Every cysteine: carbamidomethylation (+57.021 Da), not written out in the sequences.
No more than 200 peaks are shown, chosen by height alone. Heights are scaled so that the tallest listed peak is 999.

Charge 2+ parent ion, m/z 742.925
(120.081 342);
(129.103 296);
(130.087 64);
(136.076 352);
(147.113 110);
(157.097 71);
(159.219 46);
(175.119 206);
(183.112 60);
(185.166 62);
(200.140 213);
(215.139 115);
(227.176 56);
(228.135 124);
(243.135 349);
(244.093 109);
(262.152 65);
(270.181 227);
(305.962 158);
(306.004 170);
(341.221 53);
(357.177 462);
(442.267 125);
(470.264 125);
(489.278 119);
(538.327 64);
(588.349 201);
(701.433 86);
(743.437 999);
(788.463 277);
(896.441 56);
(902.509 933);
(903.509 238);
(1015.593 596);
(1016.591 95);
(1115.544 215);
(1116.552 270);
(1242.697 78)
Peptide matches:
1) LENLINSLVNISR [firm, 99%]
Elemental formula: C64H113N19O21
Cleavages seen: 10 of 12
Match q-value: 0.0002
Measured neutral mass: 1483.835 Da
Assignments:
ion	m/z
y1	175.119
NL-CO internal	200.140
a2	215.139
LI internal	227.176
NL internal	228.135
b2	243.135
EN internal	244.093
y2	262.152
NLI internal	341.221
b3	357.177
a4	442.267
b4	470.264
y4	489.278
y5	588.349
y6	701.433
y7	788.463
y8	902.509
y8 13C	903.509
y9	1015.593
y9 13C	1016.591

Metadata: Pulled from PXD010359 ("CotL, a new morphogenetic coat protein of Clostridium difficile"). The sample is from Clostridioides difficile 630. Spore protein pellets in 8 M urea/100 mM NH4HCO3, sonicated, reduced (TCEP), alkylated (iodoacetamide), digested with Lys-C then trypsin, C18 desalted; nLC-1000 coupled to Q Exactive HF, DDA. Sample details: strain: 630; material: spores; extract: total spore proteins, urea 8 M. The peptides result from digestion with trypsin. Which instrument and fragmentation? Q Exactive HF and HCD.